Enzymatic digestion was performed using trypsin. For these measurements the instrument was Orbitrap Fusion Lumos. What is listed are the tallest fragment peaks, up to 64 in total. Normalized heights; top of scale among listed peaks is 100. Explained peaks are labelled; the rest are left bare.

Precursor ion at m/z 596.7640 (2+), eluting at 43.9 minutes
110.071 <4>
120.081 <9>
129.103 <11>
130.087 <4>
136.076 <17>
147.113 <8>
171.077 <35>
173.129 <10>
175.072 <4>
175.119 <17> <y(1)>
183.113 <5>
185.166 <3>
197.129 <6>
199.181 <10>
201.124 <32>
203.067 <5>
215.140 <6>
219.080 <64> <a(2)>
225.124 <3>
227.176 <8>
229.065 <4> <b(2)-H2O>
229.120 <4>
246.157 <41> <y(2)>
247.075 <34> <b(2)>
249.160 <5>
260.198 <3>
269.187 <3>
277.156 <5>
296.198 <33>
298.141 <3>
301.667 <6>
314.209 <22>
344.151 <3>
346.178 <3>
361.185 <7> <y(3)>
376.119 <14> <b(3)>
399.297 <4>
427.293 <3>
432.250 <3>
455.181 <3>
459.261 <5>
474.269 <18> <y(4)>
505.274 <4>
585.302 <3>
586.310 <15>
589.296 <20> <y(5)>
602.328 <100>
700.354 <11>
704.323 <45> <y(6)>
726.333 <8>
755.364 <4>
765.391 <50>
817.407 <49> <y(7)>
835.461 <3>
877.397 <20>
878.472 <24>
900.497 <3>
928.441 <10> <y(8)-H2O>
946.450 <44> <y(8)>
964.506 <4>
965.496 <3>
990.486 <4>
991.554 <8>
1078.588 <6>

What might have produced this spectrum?
DMELN(deam)DLN(deam)AR - 0.99

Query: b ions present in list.
b2 and b3.

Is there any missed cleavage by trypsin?
Zero missed sites.